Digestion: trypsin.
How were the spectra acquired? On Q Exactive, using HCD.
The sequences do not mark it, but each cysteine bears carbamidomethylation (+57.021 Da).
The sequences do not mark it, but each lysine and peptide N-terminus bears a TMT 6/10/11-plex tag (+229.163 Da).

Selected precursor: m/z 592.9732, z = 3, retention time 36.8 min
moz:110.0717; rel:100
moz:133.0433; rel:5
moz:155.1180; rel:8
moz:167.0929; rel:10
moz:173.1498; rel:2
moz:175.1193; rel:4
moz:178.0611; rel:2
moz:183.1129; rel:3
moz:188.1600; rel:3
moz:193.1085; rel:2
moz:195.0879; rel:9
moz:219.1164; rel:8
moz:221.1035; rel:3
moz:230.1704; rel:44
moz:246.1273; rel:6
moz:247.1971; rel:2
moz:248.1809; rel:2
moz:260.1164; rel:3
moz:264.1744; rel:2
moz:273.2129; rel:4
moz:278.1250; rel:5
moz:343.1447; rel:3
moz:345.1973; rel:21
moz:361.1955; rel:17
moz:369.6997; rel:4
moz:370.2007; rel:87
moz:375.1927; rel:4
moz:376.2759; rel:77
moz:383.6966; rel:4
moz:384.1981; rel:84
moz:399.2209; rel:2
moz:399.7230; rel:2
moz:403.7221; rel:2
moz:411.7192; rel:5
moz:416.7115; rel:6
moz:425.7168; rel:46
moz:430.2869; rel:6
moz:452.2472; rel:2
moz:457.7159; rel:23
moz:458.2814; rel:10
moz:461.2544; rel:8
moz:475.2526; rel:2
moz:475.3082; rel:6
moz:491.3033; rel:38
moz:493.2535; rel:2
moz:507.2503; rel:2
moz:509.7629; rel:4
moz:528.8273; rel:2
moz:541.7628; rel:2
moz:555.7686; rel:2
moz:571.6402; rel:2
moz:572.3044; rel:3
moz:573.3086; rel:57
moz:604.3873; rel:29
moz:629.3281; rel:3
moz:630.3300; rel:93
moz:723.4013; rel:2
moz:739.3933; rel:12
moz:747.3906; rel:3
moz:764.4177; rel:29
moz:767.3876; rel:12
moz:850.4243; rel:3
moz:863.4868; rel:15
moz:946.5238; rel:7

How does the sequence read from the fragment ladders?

For the precursor at m/z 592.9732 in charge state 3+, the neutral mass is 1775.898 Da.

y ions, from the C-terminus, starting at water plus a proton (19.018):
y1 376.2759: +357.2581 = K(+229.16)
y2 491.3033: +115.0274 = D
y3 604.3873: +113.0840 = L/I
y4 764.4177: +160.0304 = C(+57.02)
y5 863.4868: +99.0691 = V
From the final y ion to the whole peptide (MH+): 913.42 = an unread stretch

b ladder as read from the N-terminus, with a proton (1.007) as the base:
b1 345.1973: +344.1900 = D with the terminal +229.16
b2 458.2814: +113.0841 = L/I
b3 573.3086: +115.0272 = D
b4 630.3300: +57.0214 = G
b5 767.3876: +137.0576 = H

Given the precursor mass, the b ion at 767.3876 and the y ion at 863.4868 break bonds that are 147.04 apart: M(+15.99)

The peptide DIDGHM[Oxidation]VCLDK is the match, with a theoretical mass of 1775.895 Da. The masses do not tell L from I, so that choice is not read from the ladders.

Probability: 99%
Matched peaks: immonium H at 110.0717; immonium C(cam) at 133.0433; internal GH-28 at 167.0929; internal GH at 195.0879; whole tag at 230.1704; b1 at 345.1973; b5-18^2 at 375.1927; y1 at 376.2759; b5^2 at 384.1981; a2 at 430.2869; b6^2 at 457.7159; b2 at 458.2814; y2 at 491.3033; b7^2 at 507.2503; prec-64^3 at 571.6402; b3 at 573.3086; y3 at 604.3873; b4 at 630.3300; a5 at 739.3933; y4-17 at 747.3906; y4 at 764.4177; b5 at 767.3876; b6-64 at 850.4243; y5 at 863.4868; y6-64 at 946.5238